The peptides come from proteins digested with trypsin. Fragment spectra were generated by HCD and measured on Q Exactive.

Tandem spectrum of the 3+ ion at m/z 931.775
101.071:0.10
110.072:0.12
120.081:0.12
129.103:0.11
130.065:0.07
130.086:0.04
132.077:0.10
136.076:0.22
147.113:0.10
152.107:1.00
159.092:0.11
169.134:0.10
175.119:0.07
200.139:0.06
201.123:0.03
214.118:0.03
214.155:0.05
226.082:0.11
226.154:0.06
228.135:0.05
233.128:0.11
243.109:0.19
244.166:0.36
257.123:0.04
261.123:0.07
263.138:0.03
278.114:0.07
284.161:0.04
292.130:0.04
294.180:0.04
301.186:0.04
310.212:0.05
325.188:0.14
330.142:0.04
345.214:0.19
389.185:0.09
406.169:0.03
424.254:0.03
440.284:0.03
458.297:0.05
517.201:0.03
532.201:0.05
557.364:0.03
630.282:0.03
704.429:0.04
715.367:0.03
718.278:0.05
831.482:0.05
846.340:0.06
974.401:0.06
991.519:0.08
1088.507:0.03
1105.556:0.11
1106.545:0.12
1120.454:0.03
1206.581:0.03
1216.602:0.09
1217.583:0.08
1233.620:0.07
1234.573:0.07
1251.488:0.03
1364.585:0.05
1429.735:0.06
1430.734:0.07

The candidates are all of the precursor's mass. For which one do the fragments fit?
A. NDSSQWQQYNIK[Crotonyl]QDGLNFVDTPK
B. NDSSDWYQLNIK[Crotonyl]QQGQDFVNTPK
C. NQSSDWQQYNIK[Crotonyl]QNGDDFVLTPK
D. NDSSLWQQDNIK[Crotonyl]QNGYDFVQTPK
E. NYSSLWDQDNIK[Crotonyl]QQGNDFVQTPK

C (NQSSDWQQYNIK[Crotonyl]QNGDDFVLTPK). Matched b and y fragment ions: 13 for A, 3 for B, 19 for C, 3 for D and 4 for E.

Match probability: 0.99
Marked peaks: 147.113 = y1+ | 244.166 = y2+ | 345.214 = y3+ | 458.297 = y4+ | 557.364 = y5+ | 704.429 = y6+ | 991.519 = y9+ | 1105.556 = y10+ | 1233.620 = y11+ | 1429.735 = y12+ | 715.367 = y12++ | 243.109 = b2+ | 330.142 = b3+ | 532.201 = b5+ | 718.278 = b6+ | 846.340 = b7+ | 974.401 = b8+ | 1251.488 = b10+ | 1364.585 = b11+ | 129.103 = y1-H2O+ | 130.086 = y1-NH3+ | 226.154 = y2-H2O+ | 440.284 = y4-H2O+ | 1216.602 = y11-NH3+ | 226.082 = b2-NH3+ | 200.139 = NI-CO internal | 228.135 = NI internal | 257.123 = QQ internal | 278.114 = YN internal | 292.130 = QY internal | 310.212 = IK[Crotonyl] internal | 325.188 = K[Crotonyl]Q internal | 424.254 = NIK[Crotonyl] internal | 101.071 = immonium Q | 120.081 = immonium F | 136.076 = immonium Y | 159.092 = immonium W | 1430.734 = y12+ 13C